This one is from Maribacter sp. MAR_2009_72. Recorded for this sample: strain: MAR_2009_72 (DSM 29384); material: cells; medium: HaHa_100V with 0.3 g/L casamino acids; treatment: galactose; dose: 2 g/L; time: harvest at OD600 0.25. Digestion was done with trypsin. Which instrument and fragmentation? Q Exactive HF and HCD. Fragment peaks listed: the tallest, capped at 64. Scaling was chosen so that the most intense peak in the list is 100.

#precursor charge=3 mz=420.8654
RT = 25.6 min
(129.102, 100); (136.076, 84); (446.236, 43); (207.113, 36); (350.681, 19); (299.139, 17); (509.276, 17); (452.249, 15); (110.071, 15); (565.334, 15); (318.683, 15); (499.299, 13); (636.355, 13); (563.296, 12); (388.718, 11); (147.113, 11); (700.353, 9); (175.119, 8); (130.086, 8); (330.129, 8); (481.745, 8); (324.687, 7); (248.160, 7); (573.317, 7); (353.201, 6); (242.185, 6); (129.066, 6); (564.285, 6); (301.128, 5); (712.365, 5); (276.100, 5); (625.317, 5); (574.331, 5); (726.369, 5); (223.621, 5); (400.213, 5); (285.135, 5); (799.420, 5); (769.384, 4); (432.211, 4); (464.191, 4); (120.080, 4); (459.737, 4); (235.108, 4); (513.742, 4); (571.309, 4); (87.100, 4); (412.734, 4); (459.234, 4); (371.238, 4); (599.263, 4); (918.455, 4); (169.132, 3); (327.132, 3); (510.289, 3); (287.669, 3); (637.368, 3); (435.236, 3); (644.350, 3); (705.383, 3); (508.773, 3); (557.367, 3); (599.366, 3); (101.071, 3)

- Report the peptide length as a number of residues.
  It contains 9 residues.

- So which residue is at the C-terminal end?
  It is arginine (R).

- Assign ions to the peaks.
  175.12  y1
435.24  y3
563.30  y4
700.35  y5
350.68  y5²⁺
432.21  y6²⁺
513.74  y7²⁺
235.11  b2
371.24  y3-CH4SO
499.30  y4-CH4SO
636.36  y5-CH4SO
318.68  y5-CH4SO²⁺
799.42  y6-CH4SO
400.21  y6-CH4SO²⁺
481.75  y7-CH4SO²⁺
207.11  a2
464.19  internal YYH
101.07  imm. Q
110.07  imm. H
136.08  imm. Y

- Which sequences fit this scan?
  AYYYHQLM[Oxidation]R - confident, 99%

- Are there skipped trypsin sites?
  It has none.